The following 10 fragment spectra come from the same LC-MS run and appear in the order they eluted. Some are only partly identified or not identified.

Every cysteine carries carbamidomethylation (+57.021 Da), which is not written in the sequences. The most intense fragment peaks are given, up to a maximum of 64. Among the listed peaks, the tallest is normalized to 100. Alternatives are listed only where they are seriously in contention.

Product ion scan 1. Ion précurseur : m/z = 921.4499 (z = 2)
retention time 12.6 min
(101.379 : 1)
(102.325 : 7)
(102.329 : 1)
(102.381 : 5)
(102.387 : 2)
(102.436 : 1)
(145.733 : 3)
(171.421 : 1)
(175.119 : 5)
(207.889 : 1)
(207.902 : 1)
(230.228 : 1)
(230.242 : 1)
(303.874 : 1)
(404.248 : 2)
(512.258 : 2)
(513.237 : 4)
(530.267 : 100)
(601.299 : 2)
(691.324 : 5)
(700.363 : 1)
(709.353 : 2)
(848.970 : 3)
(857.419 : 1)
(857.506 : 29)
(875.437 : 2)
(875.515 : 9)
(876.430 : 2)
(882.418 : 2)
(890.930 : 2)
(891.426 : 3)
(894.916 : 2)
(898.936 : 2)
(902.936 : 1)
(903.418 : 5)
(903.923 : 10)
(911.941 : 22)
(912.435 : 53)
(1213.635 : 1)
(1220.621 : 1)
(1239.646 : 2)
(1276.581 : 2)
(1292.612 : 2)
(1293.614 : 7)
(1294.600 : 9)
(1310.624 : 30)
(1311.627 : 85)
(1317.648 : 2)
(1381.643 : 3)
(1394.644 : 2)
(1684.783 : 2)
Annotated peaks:
| m/z | ion |
|---|---|
| 175.119 | y1 |
| 512.258 | y5-18 |
| 513.237 | y5-17 |
| 530.267 | y5 |
| 911.941 | p-17^2 |
| 1292.612 | b11-18 |
| 1293.614 | b11-17 |
| 1310.624 | b11 |
| 1311.627 | b11 isotope |
Suggested sequence: QSTIVCHNRVDPNGSR as its M+2 isotope
Assignment confidence: 0.60
Alternatives: other 0.40

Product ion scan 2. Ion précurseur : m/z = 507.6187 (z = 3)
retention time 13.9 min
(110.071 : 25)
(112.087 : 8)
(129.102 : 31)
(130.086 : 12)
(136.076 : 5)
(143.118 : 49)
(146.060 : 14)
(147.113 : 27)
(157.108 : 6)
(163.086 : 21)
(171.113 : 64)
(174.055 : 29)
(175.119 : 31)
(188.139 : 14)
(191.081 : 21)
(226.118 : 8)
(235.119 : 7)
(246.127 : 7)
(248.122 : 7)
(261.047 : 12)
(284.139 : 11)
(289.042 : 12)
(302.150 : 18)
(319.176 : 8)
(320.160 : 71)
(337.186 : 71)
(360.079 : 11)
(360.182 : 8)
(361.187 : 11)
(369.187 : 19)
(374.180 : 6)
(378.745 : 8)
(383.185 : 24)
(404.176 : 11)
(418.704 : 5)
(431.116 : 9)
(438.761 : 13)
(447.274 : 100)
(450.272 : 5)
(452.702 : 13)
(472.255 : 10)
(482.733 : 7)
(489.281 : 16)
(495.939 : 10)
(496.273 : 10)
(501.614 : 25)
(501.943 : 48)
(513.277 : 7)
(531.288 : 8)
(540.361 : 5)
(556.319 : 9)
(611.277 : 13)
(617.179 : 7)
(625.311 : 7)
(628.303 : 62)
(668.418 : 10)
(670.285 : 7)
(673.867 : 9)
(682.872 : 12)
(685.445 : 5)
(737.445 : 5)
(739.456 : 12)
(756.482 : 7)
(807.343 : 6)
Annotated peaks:
| m/z | ion |
|---|---|
| 110.071 | H immonium |
| 112.087 | R-17 immonium |
| 157.108 | y1-18 |
| 175.119 | y1 |
| 374.180 | b6-18^2 |
| 378.745 | y6^2 |
| 383.185 | b6^2 |
| 418.704 | b7^2 |
| 438.761 | y7-17^2 |
| 447.274 | y7^2 |
| 482.733 | b8^2 |
| 496.273 | y8-17^2 |
| 501.614 | p-18^3 |
| 501.943 | p-17^3 |
| 513.277 | b4 |
| 540.361 | y4-17 |
| 611.277 | b5-17 |
| 628.303 | b5 |
| 668.418 | y5-17 |
| 673.867 | b11^2 |
| 682.872 | y11^2 |
| 685.445 | y5 |
| 739.456 | y6-17 |
| 756.482 | y6 |
Suggested sequence: RLENN[Deamidated]HAQLLRR
Assignment confidence: 0.95
Cleavages seen: 7 of 11; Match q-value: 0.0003; Organism: Homo sapiens; Order taken from the database: L2-N4, L9-R11

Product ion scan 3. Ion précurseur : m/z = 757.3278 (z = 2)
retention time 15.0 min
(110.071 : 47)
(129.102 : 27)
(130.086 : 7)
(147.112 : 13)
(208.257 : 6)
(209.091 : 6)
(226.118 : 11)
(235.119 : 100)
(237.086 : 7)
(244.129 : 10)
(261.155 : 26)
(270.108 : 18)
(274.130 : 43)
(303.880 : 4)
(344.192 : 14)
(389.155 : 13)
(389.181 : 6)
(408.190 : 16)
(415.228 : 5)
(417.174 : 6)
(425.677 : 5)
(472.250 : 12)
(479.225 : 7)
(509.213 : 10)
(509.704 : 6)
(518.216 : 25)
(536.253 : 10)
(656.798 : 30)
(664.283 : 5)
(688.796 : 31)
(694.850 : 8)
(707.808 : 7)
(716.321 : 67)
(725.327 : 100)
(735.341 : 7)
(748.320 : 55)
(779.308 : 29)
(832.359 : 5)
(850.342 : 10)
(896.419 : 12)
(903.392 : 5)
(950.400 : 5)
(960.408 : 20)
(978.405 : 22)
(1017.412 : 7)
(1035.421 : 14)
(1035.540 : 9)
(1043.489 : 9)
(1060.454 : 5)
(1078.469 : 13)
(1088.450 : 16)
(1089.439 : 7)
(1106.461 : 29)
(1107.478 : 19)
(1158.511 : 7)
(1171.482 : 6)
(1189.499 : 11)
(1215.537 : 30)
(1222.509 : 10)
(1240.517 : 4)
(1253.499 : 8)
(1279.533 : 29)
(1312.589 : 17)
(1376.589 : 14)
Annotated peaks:
| m/z | ion |
|---|---|
| 110.071 | H immonium |
| 129.102 | y1-18 |
| 130.086 | y1-17 |
| 147.112 | y1 |
| 235.119 | b2 |
| 244.129 | y2-17 |
| 261.155 | y2 |
| 270.108 | internal PGD |
| 274.130 | b3-18 |
| 344.192 | y3-64 |
| 389.155 | b4-18 |
| 408.190 | y3 |
| 415.228 | y4-64 |
| 417.174 | internal PGDF |
| 425.677 | b9^2 |
| 472.250 | y5-64 |
| 479.225 | y4 |
| 509.213 | b11-18^2 |
| 509.704 | b11-17^2 |
| 518.216 | b11^2 |
| 536.253 | y5 |
| 656.798 | y14-64^2 |
| 664.283 | b7-18 |
| 688.796 | y14^2 |
| 725.327 | p-64^2 |
| 735.341 | y7 |
| 748.320 | p-18^2 |
| 779.308 | b8 |
| 832.359 | y8 |
| 850.342 | b9 |
| 896.419 | y10-64 |
| 903.392 | y9 |
| 960.408 | y10 |
| 978.405 | b10 |
| 1017.412 | b11-18 |
| 1035.421 | b11 |
| 1043.489 | y11-64 |
| 1078.469 | a12 |
| 1088.450 | b12-18 |
| 1089.439 | b12-17 |
| 1106.461 | b12 |
| 1107.478 | y11 |
| 1158.511 | y12-64 |
| 1189.499 | b13-64 |
| 1215.537 | y13-64 |
| 1222.509 | y12 |
| 1253.499 | b13 |
| 1279.533 | y13 |
| 1312.589 | y14-64 |
| 1376.589 | y14 |
Suggested sequence: HPGDFGAD[Dehydrated]AQGAM[Oxidation]NK
Assignment confidence: 0.90
Cleavages seen: 14 of 14; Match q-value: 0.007; Organism: Homo sapiens; Order taken from the database: none

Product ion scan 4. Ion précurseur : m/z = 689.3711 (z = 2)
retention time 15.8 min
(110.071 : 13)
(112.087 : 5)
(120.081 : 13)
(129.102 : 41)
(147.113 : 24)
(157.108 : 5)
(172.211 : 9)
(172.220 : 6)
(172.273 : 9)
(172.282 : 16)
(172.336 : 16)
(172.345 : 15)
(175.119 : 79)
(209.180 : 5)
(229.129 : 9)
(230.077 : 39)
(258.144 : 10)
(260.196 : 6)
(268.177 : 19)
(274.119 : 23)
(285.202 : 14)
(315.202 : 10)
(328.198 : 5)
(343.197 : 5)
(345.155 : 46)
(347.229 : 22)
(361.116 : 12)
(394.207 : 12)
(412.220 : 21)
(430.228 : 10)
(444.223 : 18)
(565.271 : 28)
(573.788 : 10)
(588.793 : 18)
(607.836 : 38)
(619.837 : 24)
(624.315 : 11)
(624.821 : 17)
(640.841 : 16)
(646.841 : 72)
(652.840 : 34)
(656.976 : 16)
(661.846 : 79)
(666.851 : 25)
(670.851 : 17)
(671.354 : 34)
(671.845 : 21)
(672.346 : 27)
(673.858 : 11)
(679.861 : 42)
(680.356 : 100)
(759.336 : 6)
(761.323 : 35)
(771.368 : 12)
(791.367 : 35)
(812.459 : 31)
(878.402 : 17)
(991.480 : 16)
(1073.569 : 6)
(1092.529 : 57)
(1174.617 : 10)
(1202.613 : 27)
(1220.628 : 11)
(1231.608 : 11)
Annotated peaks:
| m/z | ion |
|---|---|
| 112.087 | R-17 immonium |
| 120.081 | F immonium |
| 157.108 | y1-18 |
| 175.119 | y1 |
| 268.177 | b2-17 |
| 285.202 | b2 |
| 565.271 | y4 |
| 624.821 | y10^2 |
| 679.861 | p-18^2 |
| 680.356 | p-17^2 |
| 791.367 | y6 |
| 812.459 | b7 |
| 878.402 | y7 |
| 991.480 | y8 |
| 1073.569 | b9 |
| 1092.529 | y9 |
| 1174.617 | a10 |
| 1202.613 | b10 |
| 1231.608 | y10-17 |
Suggested sequence: KRTLSPEFNER as its M+1 isotope
Assignment confidence: 0.99
Cleavages seen: 8 of 10; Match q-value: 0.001; Organism: Homo sapiens; Order taken from the database: P6-E7, F8-N9

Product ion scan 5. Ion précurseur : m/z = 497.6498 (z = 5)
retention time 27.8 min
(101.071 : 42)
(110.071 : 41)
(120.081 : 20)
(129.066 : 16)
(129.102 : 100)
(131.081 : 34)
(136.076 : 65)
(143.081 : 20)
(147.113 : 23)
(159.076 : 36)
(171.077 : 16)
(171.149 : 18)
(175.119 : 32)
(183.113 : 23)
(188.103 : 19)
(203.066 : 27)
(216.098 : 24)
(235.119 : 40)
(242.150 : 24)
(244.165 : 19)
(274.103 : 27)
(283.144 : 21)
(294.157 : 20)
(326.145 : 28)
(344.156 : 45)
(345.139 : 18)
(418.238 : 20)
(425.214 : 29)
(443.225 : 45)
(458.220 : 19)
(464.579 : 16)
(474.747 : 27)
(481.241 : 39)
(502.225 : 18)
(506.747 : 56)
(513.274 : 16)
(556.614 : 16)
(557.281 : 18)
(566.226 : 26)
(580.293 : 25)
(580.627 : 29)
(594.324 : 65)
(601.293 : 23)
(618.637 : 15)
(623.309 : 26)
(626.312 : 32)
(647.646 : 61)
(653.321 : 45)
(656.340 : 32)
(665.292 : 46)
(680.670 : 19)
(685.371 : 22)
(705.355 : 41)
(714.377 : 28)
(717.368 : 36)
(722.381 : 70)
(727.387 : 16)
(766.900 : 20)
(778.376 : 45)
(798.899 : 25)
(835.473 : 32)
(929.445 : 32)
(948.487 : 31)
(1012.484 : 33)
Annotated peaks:
| m/z | ion |
|---|---|
| 101.071 | Q immonium |
| 110.071 | H immonium |
| 136.076 | Y immonium |
| 175.119 | y1 |
| 188.103 | a2 |
| 216.098 | b2 |
| 274.103 | internal SDA |
| 294.157 | internal GVH |
| 326.145 | b3-18 |
| 344.156 | b3 |
| 345.139 | internal SDAA |
| 425.214 | b4-18 |
| 443.225 | b4 |
| 458.220 | y7^2 |
| 474.747 | y8-64^2 |
| 502.225 | y4-64 |
| 506.747 | y8^2 |
| 556.614 | y14^3 |
| 566.226 | y4 |
| 580.293 | y15^3 |
| 580.627 | y15^3 isotope |
| 601.293 | y5-64 |
| 618.637 | y16^3 |
| 647.646 | y17^3 |
| 653.321 | y11^2 |
| 665.292 | y5 |
| 680.670 | y18^3 |
| 685.371 | y12-64^2 |
| 714.377 | y6-64 |
| 717.368 | y12^2 |
| 766.900 | y13-64^2 |
| 778.376 | y6 |
| 798.899 | y13^2 |
| 948.487 | y8-64 |
| 1012.484 | y8 |
Suggested sequence: NTQVVSDAAYKGVHPHIVEM[Oxidation]DR as its M+2 isotope
Assignment confidence: 0.99
Cleavages seen: 16 of 21; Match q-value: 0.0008; Organism: Homo sapiens; Order taken from the database: N1-T2, G12-H14, E19-D21

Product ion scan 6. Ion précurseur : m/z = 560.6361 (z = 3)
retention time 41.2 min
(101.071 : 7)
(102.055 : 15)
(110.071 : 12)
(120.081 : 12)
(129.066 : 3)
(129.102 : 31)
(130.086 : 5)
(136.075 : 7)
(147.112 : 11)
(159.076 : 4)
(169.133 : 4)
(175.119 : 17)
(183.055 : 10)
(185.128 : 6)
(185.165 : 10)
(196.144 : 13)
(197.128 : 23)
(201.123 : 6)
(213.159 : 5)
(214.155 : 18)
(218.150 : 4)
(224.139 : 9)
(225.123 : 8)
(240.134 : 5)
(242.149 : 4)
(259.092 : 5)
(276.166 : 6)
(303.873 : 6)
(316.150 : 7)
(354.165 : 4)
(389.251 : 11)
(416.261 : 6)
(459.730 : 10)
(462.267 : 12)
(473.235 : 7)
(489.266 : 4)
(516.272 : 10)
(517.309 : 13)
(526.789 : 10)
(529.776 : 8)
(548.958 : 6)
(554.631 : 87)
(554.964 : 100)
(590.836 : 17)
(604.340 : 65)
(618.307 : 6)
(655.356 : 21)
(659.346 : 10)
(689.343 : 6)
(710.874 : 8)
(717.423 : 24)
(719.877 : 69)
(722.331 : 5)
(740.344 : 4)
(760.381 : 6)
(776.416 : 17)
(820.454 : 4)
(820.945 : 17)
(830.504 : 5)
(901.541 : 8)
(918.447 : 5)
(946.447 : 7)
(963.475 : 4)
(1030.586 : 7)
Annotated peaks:
| m/z | ion |
|---|---|
| 101.071 | a1 |
| 102.055 | E immonium |
| 175.119 | y1 |
| 185.128 | internal AL |
| 201.123 | internal IS |
| 214.155 | a2 |
| 224.139 | b2-18 |
| 225.123 | b2-17 |
| 242.149 | b2 |
| 259.092 | internal EE |
| 276.166 | y2 |
| 354.165 | b3-17 |
| 389.251 | y3 |
| 473.235 | b8-18^2 |
| 517.309 | y4 |
| 526.789 | y9^2 |
| 529.776 | b9-18^2 |
| 554.631 | p-18^3 |
| 554.964 | p-17^3 |
| 590.836 | y10^2 |
| 604.340 | y5 |
| 655.356 | y11^2 |
| 710.874 | y12-18^2 |
| 717.423 | y6 |
| 719.877 | y12^2 |
| 776.416 | y13^2 |
| 830.504 | y7 |
| 901.541 | y8 |
| 946.447 | b8-17 |
| 963.475 | b8 |
Suggested sequence: QLEEKEALISQLTR + a sodium ion in place of a proton (+21.982 Da) (site open)
Assignment confidence: 0.90
Organism: Homo sapiens

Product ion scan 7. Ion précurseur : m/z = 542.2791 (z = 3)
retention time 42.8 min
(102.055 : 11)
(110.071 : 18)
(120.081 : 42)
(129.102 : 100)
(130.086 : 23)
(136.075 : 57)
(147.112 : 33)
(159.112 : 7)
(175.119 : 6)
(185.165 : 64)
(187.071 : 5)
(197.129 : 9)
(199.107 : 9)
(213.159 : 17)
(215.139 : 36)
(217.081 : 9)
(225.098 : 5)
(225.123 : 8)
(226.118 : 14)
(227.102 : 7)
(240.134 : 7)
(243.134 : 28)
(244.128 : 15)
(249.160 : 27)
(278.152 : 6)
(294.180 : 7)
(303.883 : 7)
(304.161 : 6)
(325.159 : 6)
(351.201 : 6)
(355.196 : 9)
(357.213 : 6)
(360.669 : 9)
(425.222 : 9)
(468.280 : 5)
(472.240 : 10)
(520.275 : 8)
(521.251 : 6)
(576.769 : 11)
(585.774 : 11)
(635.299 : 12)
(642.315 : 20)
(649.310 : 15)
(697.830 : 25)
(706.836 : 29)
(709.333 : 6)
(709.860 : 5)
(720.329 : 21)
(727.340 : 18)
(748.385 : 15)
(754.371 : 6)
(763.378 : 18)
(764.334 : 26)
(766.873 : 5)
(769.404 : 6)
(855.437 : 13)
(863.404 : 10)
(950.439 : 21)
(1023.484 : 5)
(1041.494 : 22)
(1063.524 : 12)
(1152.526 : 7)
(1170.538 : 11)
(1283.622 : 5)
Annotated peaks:
| m/z | ion |
|---|---|
| 102.055 | E immonium |
| 120.081 | F immonium |
| 129.102 | y1-18 |
| 130.086 | y1-17 |
| 147.112 | y1 |
| 185.165 | a2 |
| 187.071 | internal EG |
| 213.159 | b2 |
| 215.139 | internal LE-28 |
| 225.123 | internal LE-18 |
| 243.134 | internal LE |
| 294.180 | y2 |
| 351.201 | y3 |
| 521.251 | y9^2 |
| 576.769 | y10-18^2 |
| 585.774 | y10^2 |
| 642.315 | y11^2 |
| 697.830 | y12-18^2 |
| 706.836 | y12^2 |
| 709.333 | y6-18 |
| 727.340 | y6 |
| 754.371 | y13-18^2 |
| 763.378 | y13^2 |
| 855.437 | y7 |
| 1023.484 | y9-18 |
| 1041.494 | y9 |
| 1152.526 | y10-18 |
| 1170.538 | y10 |
| 1283.622 | y11 |
Suggested sequence: VLELEGEKGEW[Trp->Kynurenin]GFK
Assignment confidence: 0.85
Alternatives: other 0.15
Cleavages seen: 10 of 13; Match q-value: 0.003; Organism: Homo sapiens; Order taken from the database: G6-E7, G9-W11

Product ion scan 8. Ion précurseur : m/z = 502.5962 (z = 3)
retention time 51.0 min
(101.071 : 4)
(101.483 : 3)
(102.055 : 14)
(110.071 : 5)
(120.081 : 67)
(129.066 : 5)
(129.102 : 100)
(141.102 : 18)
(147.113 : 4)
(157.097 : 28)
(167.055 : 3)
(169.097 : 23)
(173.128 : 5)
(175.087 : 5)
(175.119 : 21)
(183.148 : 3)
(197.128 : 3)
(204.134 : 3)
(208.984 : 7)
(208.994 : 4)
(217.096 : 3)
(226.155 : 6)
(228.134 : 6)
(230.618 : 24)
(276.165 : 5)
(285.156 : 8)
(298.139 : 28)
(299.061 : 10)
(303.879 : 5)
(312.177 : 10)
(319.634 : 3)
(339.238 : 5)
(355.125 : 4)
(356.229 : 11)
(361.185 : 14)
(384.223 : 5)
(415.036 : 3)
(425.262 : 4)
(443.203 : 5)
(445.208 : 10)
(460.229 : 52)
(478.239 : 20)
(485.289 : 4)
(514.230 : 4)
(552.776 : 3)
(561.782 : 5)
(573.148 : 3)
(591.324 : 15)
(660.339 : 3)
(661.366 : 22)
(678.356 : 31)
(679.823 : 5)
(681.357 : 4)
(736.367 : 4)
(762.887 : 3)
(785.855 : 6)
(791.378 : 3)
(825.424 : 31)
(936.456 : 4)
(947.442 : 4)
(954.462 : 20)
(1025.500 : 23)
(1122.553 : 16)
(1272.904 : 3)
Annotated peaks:
| m/z | ion |
|---|---|
| 101.071 | internal AG-28 |
| 102.055 | E immonium |
| 120.081 | F immonium |
| 129.066 | internal AG |
| 129.102 | a2 |
| 141.102 | internal PA-28 |
| 157.097 | b2 |
| 169.097 | internal PA |
| 175.119 | y1 |
| 197.128 | internal VP |
| 228.134 | b3 |
| 230.618 | y3-18^2 |
| 276.165 | y2 |
| 285.156 | b4 |
| 298.139 | internal PAE |
| 356.229 | a5 |
| 384.223 | b5 |
| 445.208 | internal PAEF |
| 460.229 | y3-18 |
| 478.239 | y3 |
| 552.776 | y9-18^2 |
| 561.782 | y9^2 |
| 591.324 | y4 |
| 678.356 | y5 |
| 681.357 | b8 |
| 825.424 | y6 |
| 936.456 | y7-18 |
| 954.462 | y7 |
| 1025.500 | y8 |
| 1122.553 | y9 |
Suggested sequence: GVAGVPAEFSIW[Oxidation]TR
Assignment confidence: 0.90
Cleavages seen: 12 of 13; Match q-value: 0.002; Organism: Homo sapiens; Order taken from the database: G1-V2

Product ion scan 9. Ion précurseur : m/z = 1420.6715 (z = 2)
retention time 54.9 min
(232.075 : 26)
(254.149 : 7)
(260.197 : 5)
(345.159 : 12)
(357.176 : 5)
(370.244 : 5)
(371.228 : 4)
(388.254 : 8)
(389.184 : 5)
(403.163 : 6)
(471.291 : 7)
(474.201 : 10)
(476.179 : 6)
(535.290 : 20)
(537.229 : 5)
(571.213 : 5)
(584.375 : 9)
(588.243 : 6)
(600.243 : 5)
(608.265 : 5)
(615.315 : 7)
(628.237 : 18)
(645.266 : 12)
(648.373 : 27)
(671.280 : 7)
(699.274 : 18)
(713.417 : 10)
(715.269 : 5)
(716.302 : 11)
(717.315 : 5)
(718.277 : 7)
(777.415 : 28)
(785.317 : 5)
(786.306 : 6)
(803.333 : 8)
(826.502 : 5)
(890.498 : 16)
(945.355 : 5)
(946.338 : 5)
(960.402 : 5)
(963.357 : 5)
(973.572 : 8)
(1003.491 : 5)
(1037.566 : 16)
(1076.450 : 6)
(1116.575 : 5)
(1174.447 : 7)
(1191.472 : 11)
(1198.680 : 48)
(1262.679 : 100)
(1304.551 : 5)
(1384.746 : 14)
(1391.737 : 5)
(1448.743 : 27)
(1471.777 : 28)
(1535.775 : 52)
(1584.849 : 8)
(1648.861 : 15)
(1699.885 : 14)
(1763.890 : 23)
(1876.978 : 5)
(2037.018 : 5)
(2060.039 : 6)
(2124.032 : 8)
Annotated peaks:
| m/z | ion |
|---|---|
| 232.075 | b2 |
| 260.197 | y2 |
| 345.159 | b3 |
| 357.176 | internal IEN |
| 370.244 | y3-18 |
| 371.228 | y3-17 |
| 388.254 | y3 |
| 389.184 | internal LM[Oxidation]Q |
| 403.163 | internal CIE |
| 471.291 | y4-64 |
| 474.201 | b4 |
| 476.179 | internal SCID |
| 535.290 | y4 |
| 571.213 | b5-17 |
| 584.375 | y5-64 |
| 588.243 | b5 |
| 615.315 | internal PQFLE |
| 628.237 | b6-17 |
| 645.266 | b6 |
| 648.373 | y5 |
| 699.274 | b7-17 |
| 713.417 | y6-64 |
| 716.302 | b7 |
| 777.415 | y6 |
| 785.317 | b8-18 |
| 786.306 | b8-17 |
| 803.333 | b8 |
| 826.502 | y7-64 |
| 890.498 | y7 |
| 945.355 | b9-18 |
| 946.338 | b9-17 |
| 963.357 | b9 |
| 973.572 | y8-64 |
| 1037.566 | y8 |
| 1076.450 | b10 |
| 1174.447 | b11-17 |
| 1191.472 | b11 |
| 1198.680 | y10-64 |
| 1262.679 | y10 |
| 1304.551 | b12 |
| 1384.746 | y12-64 |
| 1448.743 | y12 |
| 1471.777 | y13-64 |
| 1535.775 | y13 |
| 1648.861 | y14 |
| 1699.885 | y15-64 |
| 1763.890 | y15 |
| 1876.978 | y16 |
| 2060.039 | y18-64 |
| 2124.032 | y18 |
Suggested sequence: ACIENGASCIDISGEPQFLELM[Oxidation]QLK as its M+1 isotope
Assignment confidence: 0.99
Cleavages seen: 20 of 24; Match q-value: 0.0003; Organism: Homo sapiens; Order taken from the database: A1-C2, G14-E15, P16-Q17, L24-K25

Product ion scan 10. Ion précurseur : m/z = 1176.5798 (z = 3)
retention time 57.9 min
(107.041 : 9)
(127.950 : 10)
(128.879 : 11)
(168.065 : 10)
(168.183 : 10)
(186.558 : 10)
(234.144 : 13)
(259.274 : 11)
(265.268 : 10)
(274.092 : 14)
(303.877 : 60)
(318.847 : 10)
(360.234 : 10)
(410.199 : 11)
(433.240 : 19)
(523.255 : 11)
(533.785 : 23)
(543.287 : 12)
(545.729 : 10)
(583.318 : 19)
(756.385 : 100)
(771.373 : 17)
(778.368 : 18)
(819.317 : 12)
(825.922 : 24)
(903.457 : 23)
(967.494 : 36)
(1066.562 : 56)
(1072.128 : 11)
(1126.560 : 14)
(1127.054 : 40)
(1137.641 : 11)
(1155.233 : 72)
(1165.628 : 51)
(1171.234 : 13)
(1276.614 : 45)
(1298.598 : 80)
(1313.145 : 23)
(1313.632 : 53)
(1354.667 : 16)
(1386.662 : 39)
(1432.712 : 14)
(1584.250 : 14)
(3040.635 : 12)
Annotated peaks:
| m/z | ion |
|---|---|
| 234.144 | y2 |
| 433.240 | y4 |
| 533.785 | b10^2 |
| 543.287 | b5 |
| 583.318 | b11^2 |
| 756.385 | y7 |
| 771.373 | b7 |
| 903.457 | y8 |
| 967.494 | b9 |
| 1066.562 | b10 |
| 1126.560 | b20^2 |
| 1137.641 | a11 |
| 1155.233 | p-64^3 |
| 1165.628 | b11 |
| 1276.614 | y11 |
| 1313.145 | b23^2 |
| 1386.662 | b24^2 |
| 1432.712 | y13 |
Suggested sequence: SAIRDNNPVVVLENELM[Oxidation]YGVPFEFPPEAQSK with a sodium ion in place of a proton (+21.982 Da) (unlocalised)
Assignment confidence: 0.40
Alternatives: other 0.60

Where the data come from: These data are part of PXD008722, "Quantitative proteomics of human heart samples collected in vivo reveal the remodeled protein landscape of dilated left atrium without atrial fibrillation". Organism of origin: Homo sapiens. Conditions of this sample: material: right atrium biopsy; clinical group: mitral valve regurgitation; fraction: 1. Digestion of the proteins employed trypsin. Spectra were acquired by HCD fragmentation; the instrument was Q Exactive.